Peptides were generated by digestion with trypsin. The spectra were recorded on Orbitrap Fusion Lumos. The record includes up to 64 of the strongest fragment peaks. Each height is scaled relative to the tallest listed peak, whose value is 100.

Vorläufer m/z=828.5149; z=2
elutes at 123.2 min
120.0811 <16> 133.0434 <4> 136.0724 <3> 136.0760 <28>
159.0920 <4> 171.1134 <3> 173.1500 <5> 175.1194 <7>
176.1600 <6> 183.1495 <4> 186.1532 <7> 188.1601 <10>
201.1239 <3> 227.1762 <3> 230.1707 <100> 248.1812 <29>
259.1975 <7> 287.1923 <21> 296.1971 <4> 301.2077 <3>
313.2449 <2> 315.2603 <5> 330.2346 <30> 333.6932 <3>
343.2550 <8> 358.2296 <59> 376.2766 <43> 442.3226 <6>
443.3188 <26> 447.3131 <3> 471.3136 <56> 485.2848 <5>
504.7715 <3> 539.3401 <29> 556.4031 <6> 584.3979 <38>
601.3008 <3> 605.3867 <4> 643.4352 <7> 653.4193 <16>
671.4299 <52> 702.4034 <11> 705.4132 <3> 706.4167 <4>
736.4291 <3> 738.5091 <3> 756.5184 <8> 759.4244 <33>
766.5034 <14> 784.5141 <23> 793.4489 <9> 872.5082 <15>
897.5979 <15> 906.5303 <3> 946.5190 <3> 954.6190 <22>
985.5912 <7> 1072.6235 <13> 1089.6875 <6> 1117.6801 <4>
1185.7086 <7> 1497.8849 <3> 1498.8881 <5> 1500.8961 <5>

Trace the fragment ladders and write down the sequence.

The precursor appears at m/z 828.5149 with charge 2+; its neutral mass is 1655.015 Da.

The y ladder begins at 19.018 (water plus a proton) and is read from the C-terminus:
y1 376.2766: +357.2588 = K(+229.16)
y2 539.3401: +163.0635 = Y
y3 702.4034: +163.0633 = Y
y4 759.4244: +57.0210 = G
y5 872.5082: +113.0838 = L/I
y6 985.5912: +113.0830 = L/I
y7 1072.6235: +87.0323 = S
y8 1185.7086: +113.0851 = L/I
Gap between the last y ion and the whole peptide (MH+): 470.31 = maybe L/I + Q, after taking off the terminal +229.16; order not shown

The b ions, taken from the N-terminus, build up from a proton (1.007):
b1 287.1923: +286.1850 = G with the terminal +229.16
b2 358.2296: +71.0373 = A
b3 471.3136: +113.0840 = L/I
b4 584.3979: +113.0843 = L/I
b5 671.4299: +87.0320 = S
b6 784.5141: +113.0842 = L/I
b7 897.5979: +113.0838 = L/I
b8 954.6190: +57.0211 = G
b9 1117.6801: +163.0611 = Y
Interval from the last b ion to the full peptide (MH+ less H2O): 520.33 = maybe K(+229.16) + Y; order not shown

So the match is (tmt)-GAILSLLGYYK(tmt), and its mass works out to 1655.006 Da. The mass differences alone cannot distinguish L from I.

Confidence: 0.99
Fragment annotation: immonium Y (136.0760); internal LG (171.1134); internal LS (201.1239); internal IL (227.1762); whole tag (230.1707); a1 (259.1975); b1 (287.1923); a2 (330.2346); b2 (358.2296); y1 (376.2766); a3 (443.3188); b3 (471.3136); y2 (539.3401); a4 (556.4031); b4 (584.3979); a5 (643.4352); b5-H2O (653.4193); b5 (671.4299); y3 (702.4034); a6 (756.5184); y4 (759.4244); b6-H2O (766.5034); b6 (784.5141); y5 (872.5082); b7 (897.5979); b8 (954.6190); y6 (985.5912); y7 (1072.6235); a9 (1089.6875); b9 (1117.6801); y8 (1185.7086)